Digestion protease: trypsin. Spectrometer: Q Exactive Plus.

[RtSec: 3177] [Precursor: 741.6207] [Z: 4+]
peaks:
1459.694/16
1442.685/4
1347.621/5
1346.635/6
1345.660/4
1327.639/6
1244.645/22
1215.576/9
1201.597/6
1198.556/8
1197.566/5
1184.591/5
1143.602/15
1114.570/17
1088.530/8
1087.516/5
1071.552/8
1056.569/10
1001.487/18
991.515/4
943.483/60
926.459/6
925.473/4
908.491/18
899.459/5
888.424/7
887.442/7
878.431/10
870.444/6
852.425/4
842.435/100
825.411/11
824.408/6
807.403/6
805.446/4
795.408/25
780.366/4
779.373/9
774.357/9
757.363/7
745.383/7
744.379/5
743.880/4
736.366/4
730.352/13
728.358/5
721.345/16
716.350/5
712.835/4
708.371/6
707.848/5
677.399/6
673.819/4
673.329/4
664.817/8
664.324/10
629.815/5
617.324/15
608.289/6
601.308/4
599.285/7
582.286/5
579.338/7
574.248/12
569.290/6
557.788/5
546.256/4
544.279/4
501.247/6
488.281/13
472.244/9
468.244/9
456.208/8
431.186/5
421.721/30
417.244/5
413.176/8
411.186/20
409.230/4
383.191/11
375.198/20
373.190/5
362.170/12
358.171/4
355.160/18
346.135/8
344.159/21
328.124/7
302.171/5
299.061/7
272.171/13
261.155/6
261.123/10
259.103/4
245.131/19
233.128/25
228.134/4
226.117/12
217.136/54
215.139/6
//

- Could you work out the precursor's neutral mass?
  2962.454 Da, where the mass equals 4 times (m/z − 1.00728).

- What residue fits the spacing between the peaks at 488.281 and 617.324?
  Measured gap 129.043 versus residue mass 129.043: a match to glutamate (E).

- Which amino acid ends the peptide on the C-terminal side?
  The residue is lysine (K).

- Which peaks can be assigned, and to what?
  842.435 y7, 943.483 y8, 217.136 a2, 421.721 y7²⁺, 233.128 internal PY-CO, 1244.645 y11, 344.159 internal PYT-H2O, 375.198 y3, 245.131 b2, 355.160 internal PQE, 1001.487 b8, 1114.570 b9, 1459.694 b13, 721.345 b13-H2O²⁺, 617.324 y5, 1143.602 y10, 730.352 b13²⁺, 488.281 y4, 226.117 internal PQ, 362.170 internal PYT, 825.411 y7-NH3, 261.123 internal PY, 664.324 b12-H2O²⁺, 1056.569 y9, 774.357 b6, 468.244 internal PQEI, 472.244 y8²⁺, 664.817 b12-NH3²⁺, 346.135 internal SGSN, 456.208 internal TPQE, 887.442 b7, 745.383 y6, 926.459 y8-NH3, 215.139 internal IT, 1327.639 b12-H2O, 1201.597 b10, 501.247 b8²⁺, 261.155 y2, 582.286 internal PQEIN, 373.190 b3, 728.358 y6-NH3, 302.171 internal TSI, 744.379 y13-H2O²⁺ iso1, 629.815 b11²⁺, 557.788 b9²⁺, 673.329 b12²⁺, 228.134 internal IN, 743.880 y13-H2O²⁺, 601.308 b10²⁺, 925.473 y8-H2O, 1345.660 b12, 358.171 y3-NH3, 259.103 internal GSN

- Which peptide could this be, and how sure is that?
  IMQTYHINISGSNPYTSITPQEINNK [0.99]

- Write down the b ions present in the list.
  b2, b3, b6, b7, b8, b9, b10, b11, b12 and b13.

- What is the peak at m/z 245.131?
  The signal at m/z 245.131 is annotated b2: the first 2 residues (IM), charge 1+.

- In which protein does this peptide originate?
  Uncharacterized protein LOC431885 isoform X1 (actn1.S, A0A8J0TMH9), residues 576 to 601; number of other genes with the same peptide: 1.

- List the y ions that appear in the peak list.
  y2, y3, y4, y5, y6, y7, y8, y9, y10 and y11.